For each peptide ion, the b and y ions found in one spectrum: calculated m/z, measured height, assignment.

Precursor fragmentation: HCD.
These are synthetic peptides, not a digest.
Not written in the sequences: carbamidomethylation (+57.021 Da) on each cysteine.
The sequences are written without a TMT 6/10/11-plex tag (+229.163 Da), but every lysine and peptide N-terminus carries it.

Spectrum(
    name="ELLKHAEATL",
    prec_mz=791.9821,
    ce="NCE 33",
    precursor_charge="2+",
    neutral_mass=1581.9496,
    ms2=[(233.150, 3, "y2"), (359.213, 20, "b1"), (472.297, 16, "b2"), (540.352, 55, "b5 2+"), (575.871, 42, "b6 2+"), (585.381, 15, "b3"), (612.879, 2, "y9 2+"), (640.392, 100, "b7 2+"), (675.911, 67, "b8 2+"), (726.435, 34, "b9 2+"), (942.639, 9, "b4"), (998.583, 12, "y7"), (1111.667, 5, "y8"), (1224.751, 6, "y9")]
)

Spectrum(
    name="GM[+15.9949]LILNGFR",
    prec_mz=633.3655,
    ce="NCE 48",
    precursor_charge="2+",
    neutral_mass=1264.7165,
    ms2=[(175.119, 100, "y1"), (287.192, 34, "b1"), (322.187, 7, "y2"), (379.209, 18, "y3"), (434.227, 19, "b2"), (493.252, 14, "y4"), (606.336, 17, "y5"), (660.395, 8, "b4"), (719.420, 16, "y6"), (832.504, 17, "y7"), (887.522, 6, "b6"), (944.544, 2, "b7")]
)

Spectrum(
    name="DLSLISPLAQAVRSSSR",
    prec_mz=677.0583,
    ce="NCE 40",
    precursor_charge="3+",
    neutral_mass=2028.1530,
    ms2=[(175.119, 46, "y1"), (262.151, 4, "y2"), (345.197, 50, "b1"), (346.196, 8, "y6 2+"), (349.183, 4, "y3"), (381.714, 4, "y7 2+"), (436.215, 15, "y4"), (445.744, 4, "y8 2+"), (458.281, 19, "b2"), (481.262, 6, "y9 2+"), (545.313, 65, "b3"), (586.331, 21, "y11 2+"), (592.316, 2, "y5"), (629.847, 23, "y12 2+"), (658.397, 100, "b4"), (686.389, 15, "y13 2+"), (691.385, 4, "y6"), (742.931, 12, "y14 2+"), (762.422, 4, "y7"), (771.481, 40, "b5"), (786.447, 25, "y15 2+"), (797.480, 4, "b13 2+"), (842.989, 42, "y16 2+"), (858.513, 46, "b6"), (890.480, 4, "y8"), (928.028, 12, "b16 2+"), (961.517, 6, "y9"), (1068.650, 4, "b8"), (1139.687, 6, "b9"), (1171.654, 12, "y11"), (1258.686, 10, "y12"), (1371.770, 4, "y13")]
)

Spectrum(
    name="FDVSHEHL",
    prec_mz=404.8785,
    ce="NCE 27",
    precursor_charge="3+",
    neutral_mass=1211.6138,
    ms2=[(132.102, 21, "y1"), (268.135, 17, "y4 2+"), (269.161, 16, "y2"), (311.651, 17, "y5 2+"), (361.185, 22, "y6 2+"), (377.239, 9, "b1"), (398.203, 9, "y3"), (408.216, 7, "b5 2+"), (472.737, 12, "b6 2+"), (492.266, 100, "b2"), (535.262, 13, "y4"), (541.267, 30, "b7 2+"), (591.334, 24, "b3"), (622.294, 22, "y5"), (678.366, 10, "b4"), (815.425, 5, "b5"), (944.468, 12, "b6")]
)

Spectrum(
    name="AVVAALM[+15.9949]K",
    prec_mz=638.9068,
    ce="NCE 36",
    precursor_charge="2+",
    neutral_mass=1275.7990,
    ms2=[(301.207, 84, "b1"), (376.276, 51, "y1"), (400.276, 100, "b2"), (499.344, 84, "b3"), (523.311, 12, "y2"), (570.381, 69, "b4"), (636.395, 12, "y3"), (641.418, 77, "b5"), (707.432, 10, "y4"), (754.502, 51, "b6"), (778.469, 17, "y5"), (877.538, 15, "y6"), (901.538, 6, "b7"), (976.606, 11, "y7")]
)

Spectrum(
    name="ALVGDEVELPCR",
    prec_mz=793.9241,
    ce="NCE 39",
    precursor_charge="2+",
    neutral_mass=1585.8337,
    ms2=[(175.119, 34, "y1"), (301.207, 100, "b1"), (335.150, 5, "y2"), (414.291, 92, "b2"), (432.202, 47, "y3"), (513.360, 43, "b3"), (545.286, 76, "y4"), (570.381, 12, "b4"), (674.329, 8, "y5"), (685.408, 55, "b5"), (773.397, 26, "y6"), (814.451, 56, "b6"), (902.440, 61, "y7"), (913.519, 25, "b7"), (1017.467, 5, "y8"), (1042.562, 62, "b8"), (1074.488, 47, "y9"), (1155.646, 22, "b9"), (1173.557, 33, "y10"), (1286.641, 26, "y11")]
)

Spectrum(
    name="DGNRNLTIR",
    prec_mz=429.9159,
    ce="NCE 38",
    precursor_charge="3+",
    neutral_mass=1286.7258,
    ms2=[(175.119, 100, "y1"), (288.203, 24, "y2"), (336.685, 22, "b4 2+"), (345.197, 37, "b1"), (386.743, 5, "y6 2+"), (389.251, 43, "y3"), (393.706, 30, "b5 2+"), (402.219, 23, "b2"), (450.248, 28, "b6 2+"), (472.275, 76, "y8 2+"), (500.772, 43, "b7 2+"), (502.335, 26, "y4"), (516.262, 22, "b3"), (557.314, 15, "b8 2+"), (616.378, 31, "y5"), (1000.537, 3, "b7")]
)

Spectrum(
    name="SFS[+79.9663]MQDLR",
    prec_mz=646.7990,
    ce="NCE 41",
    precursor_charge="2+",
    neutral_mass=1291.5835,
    ms2=[(175.119, 31, "y1"), (288.203, 100, "y2"), (317.202, 11, "b1"), (403.230, 2, "y3"), (464.271, 6, "b2"), (531.289, 1, "y4"), (662.329, 2, "y5")]
)

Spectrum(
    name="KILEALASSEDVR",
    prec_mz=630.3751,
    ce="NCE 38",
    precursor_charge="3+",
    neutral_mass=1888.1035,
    ms2=[(175.119, 17, "y1"), (274.187, 100, "y2"), (294.218, 9, "b1 2+"), (350.760, 11, "b2 2+"), (389.214, 4, "y3"), (407.302, 13, "b3 2+"), (471.823, 30, "b4 2+"), (507.342, 34, "b5 2+"), (563.884, 23, "b6 2+"), (587.428, 4, "b1"), (599.402, 16, "b7 2+"), (605.289, 1, "y5"), (642.918, 6, "b8 2+"), (692.321, 6, "y6"), (700.512, 2, "b2"), (750.956, 1, "b10 2+"), (763.358, 8, "y7"), (808.469, 13, "b11 2+"), (813.596, 2, "b3"), (858.003, 1, "b12 2+"), (876.442, 3, "y8"), (942.639, 3, "b4"), (947.479, 4, "y9"), (1013.676, 4, "b5"), (1076.522, 3, "y10"), (1126.760, 2, "b6"), (1189.606, 2, "y11")]
)

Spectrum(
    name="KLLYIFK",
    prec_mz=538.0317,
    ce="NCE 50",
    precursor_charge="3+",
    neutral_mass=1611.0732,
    ms2=[(294.218, 100, "b1 2+"), (350.760, 86, "b2 2+"), (376.276, 54, "y1"), (407.302, 72, "b3 2+"), (488.833, 21, "b4 2+"), (523.344, 62, "y2"), (587.428, 53, "b1"), (636.428, 21, "y3"), (700.512, 31, "b2"), (799.492, 12, "y4"), (813.596, 20, "b3"), (912.576, 4, "y5"), (976.660, 8, "b4"), (1025.660, 3, "y6")]
)